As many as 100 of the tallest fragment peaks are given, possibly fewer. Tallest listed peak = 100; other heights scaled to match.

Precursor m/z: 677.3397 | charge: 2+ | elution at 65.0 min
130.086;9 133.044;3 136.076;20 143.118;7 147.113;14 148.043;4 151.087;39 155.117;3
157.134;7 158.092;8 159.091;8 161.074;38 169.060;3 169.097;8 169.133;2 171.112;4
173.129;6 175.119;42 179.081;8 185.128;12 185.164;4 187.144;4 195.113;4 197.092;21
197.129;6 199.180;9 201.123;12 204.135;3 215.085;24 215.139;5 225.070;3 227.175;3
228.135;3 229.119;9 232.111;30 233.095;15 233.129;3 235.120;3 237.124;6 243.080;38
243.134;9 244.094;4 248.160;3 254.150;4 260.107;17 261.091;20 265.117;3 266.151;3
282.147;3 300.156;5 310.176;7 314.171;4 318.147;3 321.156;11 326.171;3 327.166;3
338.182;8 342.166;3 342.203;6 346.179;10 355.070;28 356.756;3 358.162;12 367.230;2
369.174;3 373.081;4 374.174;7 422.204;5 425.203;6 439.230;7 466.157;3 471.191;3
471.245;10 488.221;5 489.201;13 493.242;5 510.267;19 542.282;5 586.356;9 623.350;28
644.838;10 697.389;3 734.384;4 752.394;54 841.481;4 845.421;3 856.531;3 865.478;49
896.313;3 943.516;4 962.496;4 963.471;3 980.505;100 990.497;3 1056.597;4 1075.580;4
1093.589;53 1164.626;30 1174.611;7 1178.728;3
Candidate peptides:
1) [+42.0106]-M[+15.9949]ALDIEIATYR [very strong]
Mods: acetylation on the N-terminus and oxidation on M1 | Chemical formula: C59H96N14O20S | Calculated mass: 1352.6646 Da | Precursor mass error: +0.2 ppm | Measured neutral mass: 1352.665 Da | Stretches of unproven order: none
Fragment assignments: y1 +R = 175.119, y2 +Y = 338.182, y3 +T = 439.230, y4 +A = 510.267, y5 +I = 623.350, y6 +E = 752.394, y7 +I = 865.478, y8 +D = 980.505, y9 +L = 1093.589, y10 +A = 1164.626, b2 +[+42.0106]-M[+15.9949]A = 261.091, b3 +L = 374.174, b4 +D = 489.201, y1-17 = 158.092, y2-17 = 321.156, y3-17 = 422.204, y4-17 = 493.242, y6-18 = 734.384, y8-18 = 962.496, y8-17 = 963.471, y9-18 = 1075.580, b2-64 = 197.092, b2-18 = 243.080, b3-64 = 310.176, b4-64 = 425.203, b4-18 = 471.191, a2 = 233.095, a3 = 346.179, internal-AL-28 = 157.134, internal-AL = 185.128, internal-LD-28 = 201.123, internal-IE-28 = 215.139, internal-LD = 229.119, internal-TY-28 = 237.124, internal-IE = 243.134, internal-TY = 265.117, internal-ALD = 300.156, internal-EIA = 314.171, internal-LDI = 342.203, internal-DIE = 358.162, internal-LDIE = 471.245, immonium Y = 136.076

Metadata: Organism: Homo sapiens. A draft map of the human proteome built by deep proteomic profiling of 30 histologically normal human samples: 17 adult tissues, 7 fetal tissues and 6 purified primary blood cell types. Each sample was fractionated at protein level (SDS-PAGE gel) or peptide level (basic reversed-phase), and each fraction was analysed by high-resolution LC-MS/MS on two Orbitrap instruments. Enzyme: trypsin. Precursor fragmentation: HCD.